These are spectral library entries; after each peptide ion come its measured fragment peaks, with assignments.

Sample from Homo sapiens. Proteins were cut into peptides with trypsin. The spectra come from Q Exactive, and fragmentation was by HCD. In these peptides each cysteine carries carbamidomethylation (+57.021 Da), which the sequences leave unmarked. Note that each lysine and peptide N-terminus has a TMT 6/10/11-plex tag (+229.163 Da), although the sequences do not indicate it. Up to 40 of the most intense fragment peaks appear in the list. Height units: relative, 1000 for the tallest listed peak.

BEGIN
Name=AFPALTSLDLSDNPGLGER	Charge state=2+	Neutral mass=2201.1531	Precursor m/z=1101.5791
|peak|ProductMz|Rel. Int.|annotation|
|:---|:---|:---|:---|
|1|155.081|46|int PG|
|2|169.097|83|int PA|
|3|175.119|187|y1|
|4|212.103|48|int NP|
|5|230.170|630|whole tag|
|6|273.212|456|a1|
|7|301.207|1000|b1|
|8|361.183|63|y3|
|9|420.281|413|a2|
|10|448.276|728|b2|
|11|454.230|47|int PGLGE|
|12|531.289|67|y5|
|13|545.328|68|b3|
|14|568.309|56||
|15|588.372|81|a4|
|16|611.317|89|y6-NH3|
|17|616.366|228|b4|
|18|628.341|284|y6|
|19|701.455|63|a5|
|20|724.373|59|y7-H2O|
|21|725.358|131|y7-NH3|
|22|729.450|154|b5|
|23|742.384|795|y7|
|24|757.406|84||
|25|830.496|75|b6|
|26|856.477|54||
|27|857.406|52|y8|
|28|917.529|44|b7|
|29|944.444|47|y9|
|30|1057.528|340|y10|
|31|1145.640|107|b9|
|32|1172.552|75|y11|
|33|1372.670|89|y13|
|34|1461.787|47||
|35|1473.719|107|y14|
|36|1586.809|50|y15|
|37|1658.843|50||
|38|1754.889|213|y17|
|39|1755.897|293|y17 isotope|
|40|2046.037|62||
END
Confidence in the match: 99%

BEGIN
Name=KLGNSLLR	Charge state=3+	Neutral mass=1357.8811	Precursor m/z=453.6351
|peak|ProductMz|Rel. Int.|annotation|
|:---|:---|:---|:---|
|1|158.092|20|y1-NH3|
|2|175.119|92|y1|
|3|186.153|19||
|4|188.160|24||
|5|213.160|12||
|6|230.170|293|whole tag|
|7|247.177|36||
|8|247.197|14||
|9|248.181|1000||
|10|280.221|27||
|11|294.218|19|b1++|
|12|343.254|17||
|13|345.197|13||
|14|376.275|39||
|15|379.271|13|b3++|
|16|388.255|30||
|17|416.249|22||
|18|422.294|11||
|19|430.286|24||
|20|434.261|31||
|21|436.292|59|b4++|
|22|463.308|17||
|23|465.810|58||
|24|470.803|12|b5-H2O++|
|25|479.808|87|b5++|
|26|522.353|49||
|27|529.355|27||
|28|536.350|27|b6++|
|29|560.362|40||
|30|565.368|19||
|31|600.385|12||
|32|600.885|55||
|33|601.385|100||
|34|659.373|77||
|35|772.470|25|y7|
|36|1042.635|18||
|37|1044.633|28||
|38|1048.661|16||
|39|1049.658|23||
|40|1050.655|29||
END
Confidence in the match: 99%